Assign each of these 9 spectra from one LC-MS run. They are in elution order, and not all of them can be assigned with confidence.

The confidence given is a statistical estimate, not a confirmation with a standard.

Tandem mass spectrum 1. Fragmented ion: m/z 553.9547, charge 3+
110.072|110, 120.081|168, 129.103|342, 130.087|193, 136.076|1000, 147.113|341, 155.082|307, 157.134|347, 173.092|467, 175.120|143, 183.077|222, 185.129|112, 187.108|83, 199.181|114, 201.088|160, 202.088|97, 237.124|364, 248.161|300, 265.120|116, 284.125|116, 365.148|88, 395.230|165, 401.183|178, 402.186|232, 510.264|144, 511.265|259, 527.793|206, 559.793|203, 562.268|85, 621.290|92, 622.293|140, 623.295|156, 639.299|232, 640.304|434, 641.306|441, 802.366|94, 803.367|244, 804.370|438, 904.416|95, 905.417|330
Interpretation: AIELDPSM[Oxidation]HKAYLR (confidence 0.90)
Calculated mass: 1658.8450 Da
Intensity explained: 25%
Measured neutral mass: 1658.842 Da
Order taken from the database: A1-I2, E3-D5, S7-L13
Fragment matches: imm. H at 110.072 | imm. Y at 136.076 | a2 at 157.134 | y1 at 175.120 | b2 at 185.129 | y8++ at 511.265 | y9-CH4SO++ at 527.793 | y9++ at 559.793

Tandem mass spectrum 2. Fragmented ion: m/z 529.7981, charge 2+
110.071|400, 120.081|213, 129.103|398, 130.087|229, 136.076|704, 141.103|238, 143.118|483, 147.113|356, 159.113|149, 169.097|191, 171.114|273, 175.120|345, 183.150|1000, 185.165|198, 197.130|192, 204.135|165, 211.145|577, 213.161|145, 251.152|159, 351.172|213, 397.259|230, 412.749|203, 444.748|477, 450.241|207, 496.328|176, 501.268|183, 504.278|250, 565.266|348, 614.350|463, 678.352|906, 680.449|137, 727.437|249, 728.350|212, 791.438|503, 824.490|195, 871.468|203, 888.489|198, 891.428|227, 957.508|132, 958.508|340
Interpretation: VAPLLDVM[Oxidation]GK (confidence 0.99)
Calculated mass: 1057.5842 Da
Intensity explained: 50%
Measured neutral mass: 1057.582 Da
Order taken from the database: V1-A2
Fragment matches: y1-H2O at 129.103 | y1-NH3 at 130.087 | a2 at 143.118 | y1 at 147.113 | b2 at 171.114 | y2 at 204.135 | y3 at 351.172 | y8-CH4SO++ at 412.749 | y8++ at 444.748 | y4 at 450.241 | y5-CH4SO at 501.268 | y5 at 565.266 | y6-CH4SO at 614.350 | y6 at 678.352 | y7-CH4SO at 727.437 | y7 at 791.438 | y8-CH4SO at 824.490 | y8-NH3 at 871.468 | y8 at 888.489

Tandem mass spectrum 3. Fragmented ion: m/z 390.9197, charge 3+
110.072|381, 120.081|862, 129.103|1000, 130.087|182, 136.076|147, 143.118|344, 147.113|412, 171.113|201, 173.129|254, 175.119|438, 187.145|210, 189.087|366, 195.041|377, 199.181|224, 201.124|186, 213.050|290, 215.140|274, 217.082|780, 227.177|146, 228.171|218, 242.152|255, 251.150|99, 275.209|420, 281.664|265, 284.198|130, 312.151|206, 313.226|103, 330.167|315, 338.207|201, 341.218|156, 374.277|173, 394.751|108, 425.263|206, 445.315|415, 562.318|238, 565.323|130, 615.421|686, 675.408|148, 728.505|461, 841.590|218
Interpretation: LSELLGIAVKK (confidence 0.99)
Calculated mass: 1169.7384 Da
Intensity explained: 43%
Measured neutral mass: 1169.737 Da
Order taken from the database: L1-S2, G6-I7
Fragment matches: y1-H2O at 129.103 | y1-NH3 at 130.087 | y1 at 147.113 | a2 at 173.129 | b2 at 201.124 | int GIA at 242.152 | y2 at 275.209 | int LLG at 284.198 | b3 at 330.167 | int GIAV at 341.218 | y3 at 374.277 | y4 at 445.315 | y6 at 615.421 | y7 at 728.505 | y8 at 841.590

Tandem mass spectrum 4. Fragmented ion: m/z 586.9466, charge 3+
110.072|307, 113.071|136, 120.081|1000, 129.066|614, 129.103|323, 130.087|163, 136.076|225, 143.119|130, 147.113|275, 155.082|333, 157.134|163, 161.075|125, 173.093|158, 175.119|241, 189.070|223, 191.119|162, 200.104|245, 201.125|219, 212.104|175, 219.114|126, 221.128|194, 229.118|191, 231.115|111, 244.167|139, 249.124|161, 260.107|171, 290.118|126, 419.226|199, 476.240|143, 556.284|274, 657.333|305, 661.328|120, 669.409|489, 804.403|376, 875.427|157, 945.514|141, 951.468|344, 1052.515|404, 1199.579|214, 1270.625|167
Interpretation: AGATGMAFTFFTHSNAK (confidence 0.99)
Calculated mass: 1757.8195 Da
Intensity explained: 76%
Measured neutral mass: 1757.818 Da
Order taken from the database: A1-G2, T4-M6, S14-A16
Fragment matches: imm. H at 110.072 | imm. F at 120.081 | b2 at 129.066 | y1-H2O at 129.103 | y1-NH3 at 130.087 | y1 at 147.113 | int AT-H2O at 155.082 | int GM-CO at 161.075 | int AT at 173.093 | int GM at 189.070 | int AF-CO at 191.119 | b3 at 200.104 | y2-NH3 at 201.125 | int AF at 219.114 | int FT-CO at 221.128 | int FT-H2O at 231.115 | int FT at 249.124 | int GMA at 260.107 | int TGM at 290.118 | y4 at 419.226 | y8++ at 476.240 | y5 at 556.284 | y6 at 657.333 | y7 at 804.403 | y8 at 951.468 | y9 at 1052.515 | y10 at 1199.579 | y11 at 1270.625

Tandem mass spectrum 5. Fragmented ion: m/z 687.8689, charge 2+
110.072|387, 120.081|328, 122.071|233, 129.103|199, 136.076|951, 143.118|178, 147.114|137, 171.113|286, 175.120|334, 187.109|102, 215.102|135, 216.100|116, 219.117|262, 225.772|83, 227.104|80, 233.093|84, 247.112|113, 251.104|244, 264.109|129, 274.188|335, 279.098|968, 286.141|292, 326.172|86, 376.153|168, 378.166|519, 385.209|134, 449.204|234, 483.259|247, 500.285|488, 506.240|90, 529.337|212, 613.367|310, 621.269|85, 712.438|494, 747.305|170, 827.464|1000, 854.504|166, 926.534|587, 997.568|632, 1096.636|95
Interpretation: YDVAVDVIPEVR (confidence 0.99)
Calculated mass: 1373.7191 Da
Intensity explained: 75%
Protein match: peptidylprolyl isomerase (CFC21_102296, A0A9R1M5B6)
Location: 188-199
Measured neutral mass: 1373.723 Da
Order taken from the database: Y1-D2, P9-E10
Fragment matches: imm. Y at 136.076 | int VA-CO at 143.118 | int VA at 171.113 | y1 at 175.120 | int DV-CO at 187.109 | int DV at 215.102 | int PE at 227.104 | a2 at 251.104 | y2 at 274.188 | b2 at 279.098 | int DVA at 286.141 | int PEV at 326.172 | b3 at 378.166 | int DVAV at 385.209 | b4 at 449.204 | y4-NH3 at 483.259 | y4 at 500.285 | y5 at 613.367 | y6 at 712.438 | y7 at 827.464 | y8 at 926.534 | y9 at 997.568 | y10 at 1096.636

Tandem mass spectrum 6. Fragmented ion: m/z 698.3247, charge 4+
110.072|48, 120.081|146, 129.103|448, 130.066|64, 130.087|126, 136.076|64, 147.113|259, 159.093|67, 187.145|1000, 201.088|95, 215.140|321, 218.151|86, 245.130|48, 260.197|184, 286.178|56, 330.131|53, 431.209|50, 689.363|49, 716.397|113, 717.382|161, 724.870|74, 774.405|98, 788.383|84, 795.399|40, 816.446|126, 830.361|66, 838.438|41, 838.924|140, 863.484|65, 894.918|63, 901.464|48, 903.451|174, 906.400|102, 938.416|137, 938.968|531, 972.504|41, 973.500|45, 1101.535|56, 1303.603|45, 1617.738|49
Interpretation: TGKPFWVVSEDMERDVFM[Oxidation]SADEAK (confidence 0.55)
Measured neutral mass: 2789.270 Da
Fragment matches: imm. F at 120.081 | y1-H2O at 129.103 | y1-NH3 at 130.087 | y1 at 147.113 | imm. W at 159.093 | y2 at 218.151 | b6 at 717.382 | b7 at 816.446 | y14++ at 830.361 | b16++ at 938.968

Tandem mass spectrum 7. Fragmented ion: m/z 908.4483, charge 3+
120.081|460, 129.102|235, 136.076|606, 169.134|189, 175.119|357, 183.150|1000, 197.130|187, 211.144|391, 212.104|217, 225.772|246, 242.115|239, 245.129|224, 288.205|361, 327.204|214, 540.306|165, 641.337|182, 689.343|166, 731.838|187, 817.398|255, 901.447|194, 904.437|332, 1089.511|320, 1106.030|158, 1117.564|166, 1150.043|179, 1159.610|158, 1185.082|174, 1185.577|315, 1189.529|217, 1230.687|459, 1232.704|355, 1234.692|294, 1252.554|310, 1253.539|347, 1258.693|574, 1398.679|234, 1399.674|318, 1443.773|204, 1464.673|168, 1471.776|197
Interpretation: SGPIGAIFRPDNFVYGQSGAGNNWAK (confidence 0.90)
Calculated mass: 2722.3252 Da
Intensity explained: 30%
Measured neutral mass: 2722.323 Da
Order taken from the database: S1-P3, G5-V14, G16-Q17, G19-A20, G21-K26
Fragment matches: imm. F at 120.081 | y1-H2O at 129.102 | imm. Y at 136.076 | b3 at 242.115 | y6 at 689.343 | y8 at 817.398 | y9 at 904.437 | y11 at 1089.511 | y22++ at 1185.082 | y22++ isotope at 1185.577 | a14 at 1443.773 | b14 at 1471.776

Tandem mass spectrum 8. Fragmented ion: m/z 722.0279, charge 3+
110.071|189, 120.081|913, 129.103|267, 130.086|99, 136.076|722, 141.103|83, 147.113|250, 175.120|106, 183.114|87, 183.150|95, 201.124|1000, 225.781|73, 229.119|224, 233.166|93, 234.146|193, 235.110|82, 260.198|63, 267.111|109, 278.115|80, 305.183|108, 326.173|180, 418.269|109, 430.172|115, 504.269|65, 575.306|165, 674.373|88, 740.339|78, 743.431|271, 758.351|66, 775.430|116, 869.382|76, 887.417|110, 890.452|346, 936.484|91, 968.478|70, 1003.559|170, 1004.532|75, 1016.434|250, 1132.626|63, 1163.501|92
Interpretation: DLYNLM[Oxidation]EHEFLPLDLASK (confidence 0.90)
Calculated mass: 2163.0558 Da
Intensity explained: 66%
Measured neutral mass: 2163.062 Da
Order taken from the database: D1-L2, Y3-H8, E9-L11, P12-D14
Fragment matches: imm. H at 110.071 | imm. F at 120.081 | y1-H2O at 129.103 | y1-NH3 at 130.086 | imm. Y at 136.076 | y1 at 147.113 | a2 at 201.124 | b2 at 229.119 | y2 at 234.146 | int EH at 267.111 | int YN at 278.115 | y3 at 305.183 | int PLD at 326.173 | y4 at 418.269 | y7 at 743.431 | y16-CH4SO++ at 936.484 | y16++ at 968.478 | y10 at 1132.626

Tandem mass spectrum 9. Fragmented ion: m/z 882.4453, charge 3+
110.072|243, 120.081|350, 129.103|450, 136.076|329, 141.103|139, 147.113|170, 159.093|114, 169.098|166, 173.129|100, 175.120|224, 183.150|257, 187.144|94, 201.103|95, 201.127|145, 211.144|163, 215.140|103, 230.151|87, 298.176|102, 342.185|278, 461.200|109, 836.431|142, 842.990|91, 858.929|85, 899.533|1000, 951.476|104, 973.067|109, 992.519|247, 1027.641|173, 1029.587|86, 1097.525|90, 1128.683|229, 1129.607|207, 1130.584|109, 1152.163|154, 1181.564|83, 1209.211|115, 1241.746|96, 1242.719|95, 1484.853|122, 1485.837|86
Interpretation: LGIPAYEWWSEALHGVSYVGPGTR (confidence 0.90)
Calculated mass: 2644.3074 Da
Intensity explained: 22%
Measured neutral mass: 2644.314 Da
Order taken from the database: L1-I3, P4-A5, Y6-E7, W8-H14, G15-V16, S17-T23
Fragment matches: imm. H at 110.072 | imm. Y at 136.076 | imm. W at 159.093 | y1 at 175.120 | y8 at 836.431 | y17++ at 951.476 | y10 at 992.519 | y19++ at 1097.525 | y21++ at 1181.564

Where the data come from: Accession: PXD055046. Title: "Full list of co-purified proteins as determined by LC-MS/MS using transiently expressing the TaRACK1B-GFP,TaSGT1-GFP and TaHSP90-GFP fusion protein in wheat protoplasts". The sample was prepared from Triticum aestivum. GFP-tagged wheat proteins TaRACK1B, TaSGT1 and TaHSP90 were transiently expressed in wheat protoplasts and immunoprecipitated to identify their co-purifying interacting proteins by LC-MS/MS. Each run holds the pull-down of one bait protein. The sample: material: protoplasts; genotype: transient expression of TaSGT1-GFP; treatment: bait TaSGT1-GFP; time: 16 h after transfection; extract: immunoprecipitation eluate. The proteins underwent trypsin digestion. MS/MS fragmentation: HCD.